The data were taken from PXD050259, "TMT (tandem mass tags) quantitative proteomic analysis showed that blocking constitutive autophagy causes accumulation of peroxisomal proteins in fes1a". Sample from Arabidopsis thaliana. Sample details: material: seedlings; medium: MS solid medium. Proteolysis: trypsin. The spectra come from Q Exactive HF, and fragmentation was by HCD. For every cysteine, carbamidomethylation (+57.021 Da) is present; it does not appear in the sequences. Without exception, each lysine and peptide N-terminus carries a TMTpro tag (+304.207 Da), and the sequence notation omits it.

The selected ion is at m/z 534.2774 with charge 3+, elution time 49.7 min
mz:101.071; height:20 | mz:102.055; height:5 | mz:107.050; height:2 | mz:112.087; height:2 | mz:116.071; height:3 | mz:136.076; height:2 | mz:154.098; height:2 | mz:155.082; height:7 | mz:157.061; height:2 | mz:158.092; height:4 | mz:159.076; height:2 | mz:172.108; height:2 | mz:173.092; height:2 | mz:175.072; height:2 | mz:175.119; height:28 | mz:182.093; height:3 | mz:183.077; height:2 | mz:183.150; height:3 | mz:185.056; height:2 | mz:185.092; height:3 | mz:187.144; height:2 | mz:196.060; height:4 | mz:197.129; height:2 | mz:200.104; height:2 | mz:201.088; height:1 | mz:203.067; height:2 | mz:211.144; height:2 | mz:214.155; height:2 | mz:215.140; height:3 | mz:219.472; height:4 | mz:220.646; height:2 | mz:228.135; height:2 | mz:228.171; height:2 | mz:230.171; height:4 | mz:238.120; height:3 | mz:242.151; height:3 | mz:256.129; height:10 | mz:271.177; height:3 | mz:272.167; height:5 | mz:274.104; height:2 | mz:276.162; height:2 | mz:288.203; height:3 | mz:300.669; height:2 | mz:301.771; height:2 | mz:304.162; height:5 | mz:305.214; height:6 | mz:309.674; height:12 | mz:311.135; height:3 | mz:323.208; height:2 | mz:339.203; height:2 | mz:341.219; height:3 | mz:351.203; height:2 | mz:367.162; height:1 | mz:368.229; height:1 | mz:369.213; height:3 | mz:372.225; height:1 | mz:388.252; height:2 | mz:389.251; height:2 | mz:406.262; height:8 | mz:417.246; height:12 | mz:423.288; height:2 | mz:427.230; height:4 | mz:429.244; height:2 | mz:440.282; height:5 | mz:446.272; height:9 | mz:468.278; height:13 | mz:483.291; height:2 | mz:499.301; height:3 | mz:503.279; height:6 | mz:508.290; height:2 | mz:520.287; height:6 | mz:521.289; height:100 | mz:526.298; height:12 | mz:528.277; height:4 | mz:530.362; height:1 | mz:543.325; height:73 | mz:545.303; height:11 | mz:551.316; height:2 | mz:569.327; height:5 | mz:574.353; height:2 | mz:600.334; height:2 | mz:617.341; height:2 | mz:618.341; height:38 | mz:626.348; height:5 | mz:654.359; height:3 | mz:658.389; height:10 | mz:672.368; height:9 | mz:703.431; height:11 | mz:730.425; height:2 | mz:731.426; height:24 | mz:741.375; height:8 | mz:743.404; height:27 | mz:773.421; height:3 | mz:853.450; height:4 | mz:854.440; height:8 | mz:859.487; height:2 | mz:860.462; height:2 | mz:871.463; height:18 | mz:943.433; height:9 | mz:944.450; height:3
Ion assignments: 175.119 [y(1) +R]; 304.162 [y(2) +E]; 417.246 [y(3) +L]; 545.303 [y(4) +Q]; 658.389 [y(5) +L]; 773.421 [y(6) +D]; 468.278 [b(1) +Y]; 569.327 [b(2) +T]; 626.348 [b(3) +G]; 741.375 [b(4) +D]; 943.433 [b(6) +SD]; 158.092 [y(1)-NH3]; 551.316 [b(2)-H2O]; 440.282 [a(1)]; 528.277 [prec-H2O^3]; 101.071 [imm Q]; 102.055 [imm E]; 112.087 [imm R-NH3]; 136.076 [imm Y]; 305.214 [cleaved tag]
Plausible peptides:
#1 YTGDSDLQLER (confident)
Modified residues: only the fixed ones; Elemental formula: C62[13C]7H110N16[15N]2O25; Monoisotopic mass: 1599.8065 Da; Bonds covered: 10 of 10; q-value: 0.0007; Observed mass: 1599.810 Da; Order not fixed by the main ion series: none
Likely co-fragmented peptide: TDPLQAEPGTIR, charge 3, m/z 534.63; its peaks: 288.203 [y(2)]; 389.251 [y(3)]; 446.272 [y(4)]; 521.289 [b(2)]; 543.325 [y(5)]; 618.341 [b(3)]; 672.368 [y(6)]; 731.426 [b(4)]; 743.404 [y(7)]; 859.487 [b(5)]; 871.463 [y(8)]